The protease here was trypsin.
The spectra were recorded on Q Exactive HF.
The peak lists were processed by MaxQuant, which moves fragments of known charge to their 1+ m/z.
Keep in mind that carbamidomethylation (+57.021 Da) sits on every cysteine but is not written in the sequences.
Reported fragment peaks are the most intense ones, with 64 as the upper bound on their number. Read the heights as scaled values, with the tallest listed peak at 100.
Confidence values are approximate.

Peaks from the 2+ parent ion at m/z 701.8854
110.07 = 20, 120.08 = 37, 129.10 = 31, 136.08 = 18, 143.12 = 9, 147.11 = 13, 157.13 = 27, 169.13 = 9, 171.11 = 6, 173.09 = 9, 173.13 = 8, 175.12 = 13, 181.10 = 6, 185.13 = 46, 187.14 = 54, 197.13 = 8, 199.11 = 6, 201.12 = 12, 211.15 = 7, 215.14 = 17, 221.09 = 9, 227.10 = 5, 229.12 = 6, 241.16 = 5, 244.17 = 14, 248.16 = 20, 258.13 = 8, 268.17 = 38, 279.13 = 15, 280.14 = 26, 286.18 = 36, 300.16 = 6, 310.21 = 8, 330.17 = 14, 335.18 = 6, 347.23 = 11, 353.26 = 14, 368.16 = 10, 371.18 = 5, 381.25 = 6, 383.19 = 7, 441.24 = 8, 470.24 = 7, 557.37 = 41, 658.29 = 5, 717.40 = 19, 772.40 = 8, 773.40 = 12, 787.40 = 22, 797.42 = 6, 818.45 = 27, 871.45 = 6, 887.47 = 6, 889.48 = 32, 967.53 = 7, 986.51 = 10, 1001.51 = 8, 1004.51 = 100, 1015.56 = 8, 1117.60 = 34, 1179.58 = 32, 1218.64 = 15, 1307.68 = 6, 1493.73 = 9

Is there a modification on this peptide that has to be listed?
No, there is none to report.

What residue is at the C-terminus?
K, lysine.

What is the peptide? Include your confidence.
LATIDATCPLVTK
How sure: 99%

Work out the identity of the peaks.
129.10: y1-H2O, 147.11: y1, 157.13: a2, 173.09: int. AT, 173.13: int. VT-CO, 185.13: b2, 187.14: int. TI-CO, 197.13: int. TI-H2O, 201.12: int. VT, 211.15: int. PL, 215.14: int. TI, 229.12: int. ID, 248.16: y2, 268.17: b3-H2O, 286.18: b3, 300.16: int. IDA, 310.21: int. PLV, 330.17: int. TID, 347.23: y3, 371.18: int. CPL, 381.25: b4-H2O, 470.24: int. CPLV, 557.37: y5, 717.40: y6, 818.45: y7, 889.48: y8, 986.51: y9-H2O, 1004.51: y9, 1117.60: y10, 1218.64: y11